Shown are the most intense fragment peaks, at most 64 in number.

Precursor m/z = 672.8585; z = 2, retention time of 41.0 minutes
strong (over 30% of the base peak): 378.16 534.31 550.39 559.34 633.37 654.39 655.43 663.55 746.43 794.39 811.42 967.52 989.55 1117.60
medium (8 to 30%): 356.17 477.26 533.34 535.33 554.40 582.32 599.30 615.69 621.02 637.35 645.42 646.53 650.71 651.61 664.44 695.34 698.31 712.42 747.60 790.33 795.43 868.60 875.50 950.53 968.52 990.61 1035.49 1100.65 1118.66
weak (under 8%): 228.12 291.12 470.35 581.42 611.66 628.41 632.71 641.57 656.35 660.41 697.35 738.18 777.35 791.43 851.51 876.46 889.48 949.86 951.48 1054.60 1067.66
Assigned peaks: 291.12 y3 | 378.16 y4 | 477.26 y5 | 534.31 y6 | 633.37 y7 | 746.43 y8 | 875.50 y9 | 989.55 y10 | 1117.60 y11 | 559.34 y11++ | 228.12 b2 | 356.17 b3 | 470.35 b4 | 599.30 b5 | 712.42 b6 | 811.42 b7 | 868.60 b8 | 967.52 b9 | 1054.60 b10 | 1100.65 y11-NH3 | 581.42 b5-H2O | 582.32 b5-NH3 | 695.34 b6-NH3 | 794.39 b7-NH3 | 851.51 b8-NH3 | 950.53 b9-NH3 | 663.55 prec-H2O++ | 535.33 y6 isotope | 747.60 y8 isotope | 795.43 b7-NH3 isotope | 876.46 y9 isotope | 951.48 b9-NH3 isotope | 968.52 b9 isotope | 990.61 y10 isotope | 1118.66 y11 isotope
Candidates:
1. NLQNEIVGVSGSK (prob. 99%)
Chemical formula: C56H97N17O21
Precursor mass error: -1.5 ppm
Matched intensity: 70%
Bonds covered: 9 of 12
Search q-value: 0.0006
Residues the ladder does not order: N1-L2, G11-K13

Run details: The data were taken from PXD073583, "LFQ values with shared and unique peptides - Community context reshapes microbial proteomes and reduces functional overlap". Sample conditions: medium: YCFA medium. enzyme=trypsin. The technique used to fragment the peptides was CID. The fragment scans are low resolution (about ±0.5 m/z).